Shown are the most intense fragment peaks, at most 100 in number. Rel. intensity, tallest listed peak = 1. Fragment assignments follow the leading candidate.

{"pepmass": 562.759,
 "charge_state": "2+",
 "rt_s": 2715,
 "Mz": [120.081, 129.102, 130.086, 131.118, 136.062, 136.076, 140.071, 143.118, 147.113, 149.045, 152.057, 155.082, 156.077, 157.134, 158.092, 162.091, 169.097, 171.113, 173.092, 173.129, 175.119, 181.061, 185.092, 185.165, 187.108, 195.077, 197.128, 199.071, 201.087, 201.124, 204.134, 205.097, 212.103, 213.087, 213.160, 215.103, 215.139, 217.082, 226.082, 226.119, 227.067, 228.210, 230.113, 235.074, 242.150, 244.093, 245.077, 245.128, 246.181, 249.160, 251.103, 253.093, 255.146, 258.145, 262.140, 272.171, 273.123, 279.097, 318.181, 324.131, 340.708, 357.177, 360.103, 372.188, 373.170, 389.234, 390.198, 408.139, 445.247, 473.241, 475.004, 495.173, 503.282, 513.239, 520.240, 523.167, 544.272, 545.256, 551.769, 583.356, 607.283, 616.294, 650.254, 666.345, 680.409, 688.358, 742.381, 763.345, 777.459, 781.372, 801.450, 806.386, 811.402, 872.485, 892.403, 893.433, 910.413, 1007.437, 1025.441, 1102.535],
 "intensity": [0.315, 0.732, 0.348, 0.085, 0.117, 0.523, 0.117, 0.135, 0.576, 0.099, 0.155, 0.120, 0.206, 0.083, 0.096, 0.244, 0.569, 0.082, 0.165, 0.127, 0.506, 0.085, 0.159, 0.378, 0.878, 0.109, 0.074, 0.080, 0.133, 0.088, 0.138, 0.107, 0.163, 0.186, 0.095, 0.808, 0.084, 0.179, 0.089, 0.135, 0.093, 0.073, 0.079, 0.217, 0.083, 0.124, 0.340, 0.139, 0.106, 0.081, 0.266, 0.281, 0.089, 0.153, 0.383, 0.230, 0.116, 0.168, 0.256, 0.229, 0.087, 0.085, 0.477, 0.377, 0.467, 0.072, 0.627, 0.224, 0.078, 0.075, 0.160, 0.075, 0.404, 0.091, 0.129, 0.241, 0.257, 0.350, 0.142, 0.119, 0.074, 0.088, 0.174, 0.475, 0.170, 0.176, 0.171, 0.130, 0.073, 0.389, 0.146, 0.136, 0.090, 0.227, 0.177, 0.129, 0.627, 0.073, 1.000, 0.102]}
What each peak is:
* 147.113 = y1
* 262.140 = y2
* 390.198 = y3
* 503.282 = y4
* 666.345 = y5
* 781.372 = y6
* 910.413 = y7
* 1025.441 = y8
* 215.103 = b2
* 129.102 = y1-H2O
* 130.086 = y1-NH3
* 372.188 = y3-H2O
* 373.170 = y3-NH3
* 892.403 = y7-H2O
* 1007.437 = y8-H2O
* 187.108 = a2
* 357.177 = int(IQD)
* 360.103 = int(DED)
* 408.139 = int(EDY)
* 520.240 = int(DYIQ)
* 523.167 = int(DEDY)
* 136.076 = Y immonium
Possible sequences:
  VDEDYIQDK	confident, 99%
Modified residues: none | Molecular formula: C48H73N11O20 | Theoretical neutral mass: 1123.5033 Da | Intensity explained: 45% | From protein: Casein kinase II subunit beta (CSNK2B, P67870) | Precursor neutral mass: 1123.503 Da | Specificity: one end was not made by the enzyme

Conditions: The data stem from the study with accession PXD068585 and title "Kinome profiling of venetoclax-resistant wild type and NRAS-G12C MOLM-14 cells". Sample: Homo sapiens. Conditions of this sample: strain: MOLM-14; material: cells; genotype: NRAS G12C; extract: multiplexed kinase inhibitor bead enrichment. The proteins were cleaved with trypsin. Fragmentation was carried out by HCD, with Q Exactive HF as the instrument.